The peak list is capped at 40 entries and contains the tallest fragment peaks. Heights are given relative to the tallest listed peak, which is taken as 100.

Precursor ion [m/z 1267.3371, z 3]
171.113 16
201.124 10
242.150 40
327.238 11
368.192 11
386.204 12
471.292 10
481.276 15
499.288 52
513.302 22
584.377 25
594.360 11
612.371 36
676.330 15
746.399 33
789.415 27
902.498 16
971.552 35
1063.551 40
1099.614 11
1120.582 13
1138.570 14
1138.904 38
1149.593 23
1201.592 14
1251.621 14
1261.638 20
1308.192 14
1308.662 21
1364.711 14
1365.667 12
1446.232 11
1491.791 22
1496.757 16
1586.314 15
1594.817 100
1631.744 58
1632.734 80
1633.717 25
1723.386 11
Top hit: VAALSGLPVTYILTHDSVAVGEDGPTHQPVETISGLR (prob. 90%)
Calculated mass: 3798.9792 Da
Error: +2.7 ppm
Source protein: Transketolase (Amuc_0530, B2UNZ8)
Position in protein: 460-496
Precursor neutral mass: 3798.989 Da
Order not fixed by the main ion series: V1-A2, S5-G6, P8-V9, T14-D23, G24-H27, P29-R37
Fragment annotation:
ion	m/z
y9	971.55
y10 +Q	1099.61
y14	1491.79
y14²⁺	746.40
y24²⁺	1251.62
y26²⁺ +IL	1364.71
y27²⁺ +Y	1446.23
y28²⁺ +T	1496.76
y30²⁺ +PV	1594.82
y33²⁺ +SGL	1723.39
b2 +VA	171.11
b3 +A	242.15
b6 +LSG	499.29
b7 +L	612.37
y30-NH3²⁺	1586.31
b6-H2O	481.28
b7-H2O	594.36
a6	471.29
a7	584.38
LS internal	201.12
Further peaks fit a co-eluting peptide: VFTAQELIPGLSMYNGDTYSAQK, charge 2, m/z 1267.12; its peaks: b6 676.33, b7 789.42, b8 902.50, y15 1631.74

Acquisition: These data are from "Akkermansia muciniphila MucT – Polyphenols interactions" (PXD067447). This sample is of Akkermansia muciniphila ATCC BAA-835 origin. Conditions of this sample: strain: MucT (ATCC BAA-835); material: cells; medium: basal medium; treatment: vehicle control; time: 21 h. The protein sample was treated with trypsin for digestion. Acquisition details: instrument Orbitrap Exploris 480, fragmentation HCD.